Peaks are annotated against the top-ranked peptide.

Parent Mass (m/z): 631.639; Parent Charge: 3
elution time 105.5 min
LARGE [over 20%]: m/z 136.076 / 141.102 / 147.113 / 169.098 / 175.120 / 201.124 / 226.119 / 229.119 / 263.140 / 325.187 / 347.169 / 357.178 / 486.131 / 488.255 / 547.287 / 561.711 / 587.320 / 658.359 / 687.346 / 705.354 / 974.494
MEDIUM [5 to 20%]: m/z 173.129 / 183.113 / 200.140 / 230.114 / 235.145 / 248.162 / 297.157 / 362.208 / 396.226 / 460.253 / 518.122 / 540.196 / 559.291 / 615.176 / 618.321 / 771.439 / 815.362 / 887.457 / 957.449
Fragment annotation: 175.120 y1+, 347.169 y3+, 460.253 y4+, 547.287 y5+, 618.321 y6+, 705.354 y7+, 887.457 y9+, 974.494 y10+, 229.119 b2+, 357.178 b3+, 687.346 y7-H2O+, 201.124 a2+
Peptide call: DIQMTQTTSS[-18.0106]LSASLGDR [70%]; alternatively DIQMTQTTS[-18.0106]SLSASLGDR [10%]; alternatively DIQMTQTTSSLS[-18.0106]ASLGDR [5%]
Positional isomers that this scan does not fully resolve.
Observed mass: 1891.895 Da

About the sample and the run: Digestion enzyme: trypsin. The mass spectrometer used was Q Exactive HF, with HCD as the fragmentation method.